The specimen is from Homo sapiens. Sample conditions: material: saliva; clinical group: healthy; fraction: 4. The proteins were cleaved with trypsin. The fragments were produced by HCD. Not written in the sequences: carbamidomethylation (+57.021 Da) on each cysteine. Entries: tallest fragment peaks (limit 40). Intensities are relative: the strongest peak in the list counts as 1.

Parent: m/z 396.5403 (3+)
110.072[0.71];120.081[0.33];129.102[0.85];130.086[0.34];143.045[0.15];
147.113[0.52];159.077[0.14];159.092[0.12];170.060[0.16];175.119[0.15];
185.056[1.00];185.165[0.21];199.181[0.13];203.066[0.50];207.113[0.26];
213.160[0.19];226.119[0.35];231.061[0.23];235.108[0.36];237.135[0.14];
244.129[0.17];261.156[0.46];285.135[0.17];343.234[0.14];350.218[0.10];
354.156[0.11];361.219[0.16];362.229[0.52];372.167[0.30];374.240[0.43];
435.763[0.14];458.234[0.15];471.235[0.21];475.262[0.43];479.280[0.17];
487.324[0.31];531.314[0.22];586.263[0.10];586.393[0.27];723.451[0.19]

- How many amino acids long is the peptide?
  It has 10 residues.

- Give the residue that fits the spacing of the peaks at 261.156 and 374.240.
  Measured gap 113.084 versus residue mass 113.084: a match to leucine or isoleucine (L/I).

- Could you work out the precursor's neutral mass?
  1186.599 Da, calculated as (m/z − 1.00728) × 3.

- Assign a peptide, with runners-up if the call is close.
  DDSFHVILNK
P(correct): 0.99

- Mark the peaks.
  imm. H: 110.072
imm. F: 120.081
y1-18: 129.102
y1-17: 130.086
y1: 147.113
internal-VI-28: 185.165
a2: 203.066
internal-SF-28: 207.113
internal-VI: 213.160
b2: 231.061
internal-SF: 235.108
internal-HV: 237.135
y2-17: 244.129
y2: 261.156
internal-FH: 285.135
internal-HVI: 350.218
internal-SFH-18: 354.156
y6(2+): 362.229
internal-SFH: 372.167
y3: 374.240
y7(2+): 435.763
internal-SFHV: 471.235
y8(2+): 479.280
y4: 487.324
y5: 586.393
y6: 723.451

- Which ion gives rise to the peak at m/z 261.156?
  The ion observed at m/z 261.156 is y2. It represents the last 2 residues (NK), charge 1+.